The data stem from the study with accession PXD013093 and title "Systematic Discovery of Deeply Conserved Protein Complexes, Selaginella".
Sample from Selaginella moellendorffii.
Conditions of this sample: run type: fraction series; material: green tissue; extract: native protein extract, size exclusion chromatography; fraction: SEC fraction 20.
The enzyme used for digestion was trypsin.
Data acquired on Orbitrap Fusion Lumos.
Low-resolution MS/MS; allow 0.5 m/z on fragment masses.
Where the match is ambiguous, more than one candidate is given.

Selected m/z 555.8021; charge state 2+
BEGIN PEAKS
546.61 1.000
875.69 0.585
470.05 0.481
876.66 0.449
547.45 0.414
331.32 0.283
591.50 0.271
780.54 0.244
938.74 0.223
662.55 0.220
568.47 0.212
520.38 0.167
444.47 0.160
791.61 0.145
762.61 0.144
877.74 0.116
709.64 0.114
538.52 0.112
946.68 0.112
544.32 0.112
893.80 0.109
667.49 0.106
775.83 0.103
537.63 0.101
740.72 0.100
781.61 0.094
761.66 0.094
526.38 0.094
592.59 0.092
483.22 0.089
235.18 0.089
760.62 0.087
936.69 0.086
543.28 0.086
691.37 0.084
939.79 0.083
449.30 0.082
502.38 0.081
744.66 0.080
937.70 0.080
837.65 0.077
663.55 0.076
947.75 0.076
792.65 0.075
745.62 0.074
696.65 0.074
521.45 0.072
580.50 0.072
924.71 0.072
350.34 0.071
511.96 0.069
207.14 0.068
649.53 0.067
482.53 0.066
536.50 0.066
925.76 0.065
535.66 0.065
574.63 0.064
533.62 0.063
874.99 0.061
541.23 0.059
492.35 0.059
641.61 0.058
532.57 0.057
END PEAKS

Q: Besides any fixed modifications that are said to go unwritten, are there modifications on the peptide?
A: No, none.

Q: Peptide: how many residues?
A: 10 amino acid residues.

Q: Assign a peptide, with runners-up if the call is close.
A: ATFEAFIGVR
Posterior probability: 99%

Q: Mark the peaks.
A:
m/z 331.32: y3
m/z 444.47: y4
m/z 591.50: y5
m/z 662.55: y6
m/z 791.61: y7
m/z 938.74: y8
m/z 470.05: y8++
m/z 449.30: b4
m/z 520.38: b5
m/z 667.49: b6
m/z 780.54: b7
m/z 837.65: b8
m/z 936.69: b9
m/z 502.38: b5-H2O
m/z 649.53: b6-H2O
m/z 762.61: b7-H2O
m/z 492.35: a5
m/z 546.61: precursor-H2O++
m/z 521.45: b5 iso1
m/z 592.59: y5 iso1
m/z 663.55: y6 iso1
m/z 781.61: b7 iso1
m/z 792.65: y7 iso1
m/z 939.79: y8 iso1

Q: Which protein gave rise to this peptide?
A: Nudix hydrolase domain-containing protein (SELMODRAFT_183198, D8SVX5), residues 449 to 458; it is shared, with other genes numbering 1.